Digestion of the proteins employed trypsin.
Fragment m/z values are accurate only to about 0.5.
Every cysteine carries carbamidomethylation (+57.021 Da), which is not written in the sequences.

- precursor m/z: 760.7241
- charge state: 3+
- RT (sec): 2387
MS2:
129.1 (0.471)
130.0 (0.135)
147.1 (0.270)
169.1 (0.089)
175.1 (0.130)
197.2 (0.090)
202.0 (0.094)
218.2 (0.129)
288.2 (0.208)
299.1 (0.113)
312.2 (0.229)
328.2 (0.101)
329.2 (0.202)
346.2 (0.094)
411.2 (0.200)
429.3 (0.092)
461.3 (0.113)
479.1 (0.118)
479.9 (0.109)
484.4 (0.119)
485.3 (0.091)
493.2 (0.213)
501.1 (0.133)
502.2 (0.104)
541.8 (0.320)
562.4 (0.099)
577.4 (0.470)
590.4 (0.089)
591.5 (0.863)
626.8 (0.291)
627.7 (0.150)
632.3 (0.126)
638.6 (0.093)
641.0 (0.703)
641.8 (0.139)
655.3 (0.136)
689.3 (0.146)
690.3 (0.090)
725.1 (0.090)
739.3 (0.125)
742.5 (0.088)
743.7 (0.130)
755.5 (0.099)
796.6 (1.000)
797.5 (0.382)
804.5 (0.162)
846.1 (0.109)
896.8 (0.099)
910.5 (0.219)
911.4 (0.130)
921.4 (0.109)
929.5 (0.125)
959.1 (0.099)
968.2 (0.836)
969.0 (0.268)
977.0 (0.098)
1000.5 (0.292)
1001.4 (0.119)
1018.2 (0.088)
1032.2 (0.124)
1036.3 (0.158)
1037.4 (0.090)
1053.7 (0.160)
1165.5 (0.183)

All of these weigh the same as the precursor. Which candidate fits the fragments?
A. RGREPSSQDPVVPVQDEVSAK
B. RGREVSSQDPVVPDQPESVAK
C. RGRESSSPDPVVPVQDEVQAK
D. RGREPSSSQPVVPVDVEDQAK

It is D, RGREPSSSQPVVPVDVEDQAK. Counting the matched b and y ions gives 6 for A, 4 for B, 11 for C and 22 for D.

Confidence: 99%
Assignments: 796.6 = b15^2+ | 591.5 = b11^2+ | 968.2 = b18^2+ | 641.0 = b12^2+ | 129.1 = a1 or y1-H2O | 541.8 = b10^2+ | 1000.5 = y9 | 147.1 = y1 | 910.5 = b17^2+ | 493.2 = b9^2+ or b14^3+ | 329.2 = y3-NH3 | 804.5 = y7 | 689.3 = y6 | 218.2 = y2 | 739.3 = b14^2+ | 1032.2 = b19^2+ | 1001.4 = y9 isotope | 461.3 = y4 | 846.1 = b16^2+ | 328.2 = y3-H2O | 959.1 = b18-H2O^2+ | 346.2 = y3 | 429.3 = b8^2+ | 197.2 = b2-NH3 | 590.4 = y5